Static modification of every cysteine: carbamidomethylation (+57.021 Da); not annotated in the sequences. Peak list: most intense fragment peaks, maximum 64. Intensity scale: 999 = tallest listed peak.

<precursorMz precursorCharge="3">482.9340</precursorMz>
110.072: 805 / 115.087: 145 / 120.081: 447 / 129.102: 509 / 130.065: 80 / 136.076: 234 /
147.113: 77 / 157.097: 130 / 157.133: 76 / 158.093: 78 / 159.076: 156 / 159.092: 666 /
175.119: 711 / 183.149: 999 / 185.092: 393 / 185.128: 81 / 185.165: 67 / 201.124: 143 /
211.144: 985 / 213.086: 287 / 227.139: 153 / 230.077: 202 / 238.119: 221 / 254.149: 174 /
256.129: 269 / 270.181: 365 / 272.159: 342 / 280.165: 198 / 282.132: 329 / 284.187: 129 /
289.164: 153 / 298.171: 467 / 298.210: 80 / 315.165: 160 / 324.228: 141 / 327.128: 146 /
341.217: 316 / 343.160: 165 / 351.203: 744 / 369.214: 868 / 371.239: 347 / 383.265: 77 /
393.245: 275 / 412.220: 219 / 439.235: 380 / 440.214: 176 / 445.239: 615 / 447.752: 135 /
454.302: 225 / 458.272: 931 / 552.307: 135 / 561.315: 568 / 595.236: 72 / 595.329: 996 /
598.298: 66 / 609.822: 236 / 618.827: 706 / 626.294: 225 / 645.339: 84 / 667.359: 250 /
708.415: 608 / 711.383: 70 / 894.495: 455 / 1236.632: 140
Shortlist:
- LPDGGLWLHSPVR [0.99]
Precursor mass error: +1.5 ppm; Cleavages seen: 10 of 12; Source protein: DUF4336 domain-containing protein (MXAN_6654, Q1CXV2); Position in protein: 32-44; Precursor neutral mass: 1445.780 Da; Stretches of unproven order: P11-V12
Annotated peaks: y1 175.119; y3 371.239; y4 458.272; y5 595.329; y5++ 298.171; y6 708.415; y7 894.495; y7++ 447.752; y10++ 561.315; y11++ 618.827; y12++ 667.359; y12+++ 445.239; b2 211.144; b5 440.214; y1-NH3 158.093; y5-H2O++ 289.164; y7-NH3++ 439.235; y10-H2O++ 552.307; y11-H2O++ 609.822; a2 183.149; a5 412.220; internal-SP-CO 157.097; internal-SP 185.092; internal-PD 213.086; internal-DGG 230.077; internal-PDGG 327.128; internal-DGGL 343.160; internal-PDGGLW 626.294; imm. H 110.072; imm. W 159.092

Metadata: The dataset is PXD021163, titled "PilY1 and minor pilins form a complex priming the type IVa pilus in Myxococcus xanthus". Species: Myxococcus xanthus DK 1622. Experimental condition: strain: DK1622 derivative. enzyme=trypsin. Note that the instrument was Q Exactive.